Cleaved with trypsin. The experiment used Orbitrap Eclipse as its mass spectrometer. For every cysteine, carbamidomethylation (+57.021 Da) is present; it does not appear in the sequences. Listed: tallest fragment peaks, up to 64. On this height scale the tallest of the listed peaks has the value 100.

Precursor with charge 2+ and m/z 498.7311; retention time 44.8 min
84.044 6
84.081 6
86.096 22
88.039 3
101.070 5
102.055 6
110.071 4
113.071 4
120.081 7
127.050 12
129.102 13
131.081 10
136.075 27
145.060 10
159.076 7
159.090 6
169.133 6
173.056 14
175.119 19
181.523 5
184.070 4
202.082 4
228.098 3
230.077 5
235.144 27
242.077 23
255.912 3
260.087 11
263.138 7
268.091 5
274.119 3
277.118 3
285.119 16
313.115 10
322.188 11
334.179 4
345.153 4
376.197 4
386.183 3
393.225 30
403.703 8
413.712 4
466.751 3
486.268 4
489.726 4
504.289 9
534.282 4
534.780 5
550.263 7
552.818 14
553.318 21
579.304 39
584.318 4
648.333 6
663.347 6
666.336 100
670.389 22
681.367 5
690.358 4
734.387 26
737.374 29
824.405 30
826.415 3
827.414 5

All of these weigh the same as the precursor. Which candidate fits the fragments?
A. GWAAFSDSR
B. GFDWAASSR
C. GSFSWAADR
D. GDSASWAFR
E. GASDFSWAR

Choice D, GDSASWAFR.

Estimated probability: 99%
Annotated peaks:
175.12,y1
322.19,y2
393.23,y3
579.30,y4
666.34,y5
737.37,y6
824.41,y7
173.06,b2
260.09,b3
376.20,y3-NH3
403.70,y7-H2O++
242.08,b3-H2O
313.12,b4-H2O
145.06,a2
489.73,precursor-H2O++
131.08,internal SA-CO
159.08,internal SA
274.12,internal SW
345.15,internal ASW
88.04,imm D
120.08,imm F
159.09,imm W
Further peaks fit a co-eluting peptide: YVAILM[Oxidation]DR/2 at m/z 498.76, with b2 263.14, b3 334.18, y4 550.26, y5 663.35, y6 734.39